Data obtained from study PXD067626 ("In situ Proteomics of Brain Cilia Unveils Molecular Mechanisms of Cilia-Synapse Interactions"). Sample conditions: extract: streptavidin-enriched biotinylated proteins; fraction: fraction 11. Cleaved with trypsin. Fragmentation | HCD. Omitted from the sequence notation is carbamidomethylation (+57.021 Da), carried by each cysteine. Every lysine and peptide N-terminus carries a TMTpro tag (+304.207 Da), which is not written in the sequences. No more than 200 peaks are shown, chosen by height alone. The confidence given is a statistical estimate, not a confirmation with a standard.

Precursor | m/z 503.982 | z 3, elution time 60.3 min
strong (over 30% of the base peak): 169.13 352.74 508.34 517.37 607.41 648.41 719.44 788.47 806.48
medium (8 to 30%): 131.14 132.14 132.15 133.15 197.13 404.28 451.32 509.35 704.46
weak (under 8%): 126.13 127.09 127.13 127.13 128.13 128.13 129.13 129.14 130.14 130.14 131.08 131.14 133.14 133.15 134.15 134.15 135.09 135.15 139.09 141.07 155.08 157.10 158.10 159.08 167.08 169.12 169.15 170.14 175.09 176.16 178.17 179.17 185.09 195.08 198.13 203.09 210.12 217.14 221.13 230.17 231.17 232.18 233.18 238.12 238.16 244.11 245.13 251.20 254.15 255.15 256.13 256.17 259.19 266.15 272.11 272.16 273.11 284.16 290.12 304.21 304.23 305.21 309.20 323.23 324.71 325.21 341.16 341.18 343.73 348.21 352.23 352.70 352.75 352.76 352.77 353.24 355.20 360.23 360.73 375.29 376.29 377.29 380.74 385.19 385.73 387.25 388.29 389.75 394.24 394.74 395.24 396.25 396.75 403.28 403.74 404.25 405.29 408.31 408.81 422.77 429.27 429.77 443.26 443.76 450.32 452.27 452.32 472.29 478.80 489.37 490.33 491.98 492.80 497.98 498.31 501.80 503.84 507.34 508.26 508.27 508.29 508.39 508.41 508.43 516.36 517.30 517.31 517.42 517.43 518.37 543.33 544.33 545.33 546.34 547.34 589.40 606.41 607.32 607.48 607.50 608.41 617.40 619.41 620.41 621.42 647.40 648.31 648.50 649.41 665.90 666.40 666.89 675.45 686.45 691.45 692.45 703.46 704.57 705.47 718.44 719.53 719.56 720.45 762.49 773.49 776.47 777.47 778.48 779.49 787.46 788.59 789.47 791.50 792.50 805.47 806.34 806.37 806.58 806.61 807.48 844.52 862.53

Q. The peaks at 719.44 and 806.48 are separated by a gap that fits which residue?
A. With a residue mass of 87.03, serine (S) matches the gap of 87.04.

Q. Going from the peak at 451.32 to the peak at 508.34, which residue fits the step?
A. Subtraction gives 57.02, which matches the residue mass of glycine (G) (57.02).

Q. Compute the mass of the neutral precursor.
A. In daltons, 1508.924, from (m/z − 1.00728) × 3.

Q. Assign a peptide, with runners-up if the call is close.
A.
1. VLMASPVGK	99%

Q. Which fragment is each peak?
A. {"126.13": "tag reporter", "127.13": "tag reporter", "127.13": "tag reporter", "128.13": "tag reporter", "128.13": "tag reporter", "129.13": "tag reporter", "129.14": "tag reporter", "130.14": "tag reporter", "130.14": "tag reporter", "131.08": "internal AS-CO", "131.14": "tag reporter", "131.14": "tag reporter", "132.14": "tag reporter", "132.15": "tag reporter", "133.14": "tag reporter", "133.15": "tag reporter", "133.15": "tag reporter", "134.15": "tag reporter", "134.15": "tag reporter", "135.15": "tag reporter", "141.07": "internal AS-H2O", "157.10": "internal VG", "158.10": "internal VG iso1", "159.08": "internal AS", "167.08": "internal SP-H2O", "169.13": "internal PV-CO", "170.14": "internal PV-CO iso1", "175.09": "internal MA-CO", "185.09": "internal SP", "197.13": "internal PV", "198.13": "internal PV iso1", "203.09": "internal MA", "217.14": "internal LM-CO", "238.12": "internal ASP-H2O", "245.13": "internal LM", "254.15": "internal PVG", "255.15": "internal PVG iso1", "256.13": "internal ASP", "266.15": "internal SPV-H2O", "272.11": "internal MAS-H2O", "273.11": "internal MAS-H2O iso1", "284.16": "internal SPV", "290.12": "internal MAS", "304.21": "y3++", "305.21": "intact tag", "341.18": "internal SPVG", "352.74": "y4++", "355.20": "internal ASPV", "376.29": "a1", "377.29": "a1 iso1", "387.25": "y5-H2O++", "396.25": "y5++", "396.75": "y5++ iso1", "404.28": "b1", "405.29": "b1 iso1", "422.77": "y6-H2O++", "451.32": "y1", "452.32": "y1 iso1", "489.37": "a2", "490.33": "y2-H2O", "497.98": "prec-H2O+++", "498.31": "prec-H2O+++ iso1", "508.34": "y2", "517.37": "b2", "518.37": "b2 iso1", "589.40": "y3-H2O", "607.41": "y3", "608.41": "y3 iso1", "620.41": "a3", "621.42": "a3 iso1", "648.41": "b3", "649.41": "b3 iso1", "686.45": "y4-H2O", "691.45": "a4", "692.45": "a4 iso1", "704.46": "y4", "705.47": "y4 iso1", "719.44": "b4", "720.45": "b4 iso1", "773.49": "y5-H2O", "778.48": "a5", "779.49": "a5 iso1", "788.47": "b5-H2O", "789.47": "b5-H2O iso1", "791.50": "y5", "792.50": "y5 iso1", "806.48": "b5", "807.48": "b5 iso1", "844.52": "y6-H2O", "862.53": "y6"}

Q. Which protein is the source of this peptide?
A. Importin-4 (Ipo4, Q8VI75), residues 969 to 977.